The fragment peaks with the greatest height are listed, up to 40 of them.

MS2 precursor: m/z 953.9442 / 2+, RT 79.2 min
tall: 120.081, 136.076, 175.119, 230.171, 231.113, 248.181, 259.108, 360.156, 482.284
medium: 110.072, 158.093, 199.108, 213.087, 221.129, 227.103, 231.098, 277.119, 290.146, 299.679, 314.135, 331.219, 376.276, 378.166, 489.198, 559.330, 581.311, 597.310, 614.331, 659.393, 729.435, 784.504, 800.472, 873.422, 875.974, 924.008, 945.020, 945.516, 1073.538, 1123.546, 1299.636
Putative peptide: (ac)-SFTETPESLFEDGIHR
Match probability: 99%
Mods: acetylation on the N-terminus | Chemical formula: C84H123N21O30 | Theoretical neutral mass: 1905.8745 Da | Error: -0.3 ppm | Species: Synechococcus elongatus | Neutral mass: 1905.874 Da | Residues the ladder does not order: S1-F2, E4-T5, P6-E7, S8-L9, F10-E11, G13-H15
Matched peaks:
imm(F) 120.081
y1 175.119
b3-H2O 360.156
y4 482.284
b2-H2O 259.108
y11 1299.636
int TE 231.098
imm(H) 110.072
int TE-H2O 213.087
int PE 227.103
b4-H2O 489.198
int TP 199.108
b3 378.166
b2 277.119
int PES 314.135
y1-NH3 158.093
y7 873.422
y9 1073.538
y5 597.310

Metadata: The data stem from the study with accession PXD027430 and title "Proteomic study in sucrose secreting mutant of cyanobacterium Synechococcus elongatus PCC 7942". Sample organism: Synechococcus elongatus PCC 7942 = FACHB-805. Experimental condition: strain: PCC 7942. Protein cleavage by trypsin. Mass spectrometer: Q Exactive HF.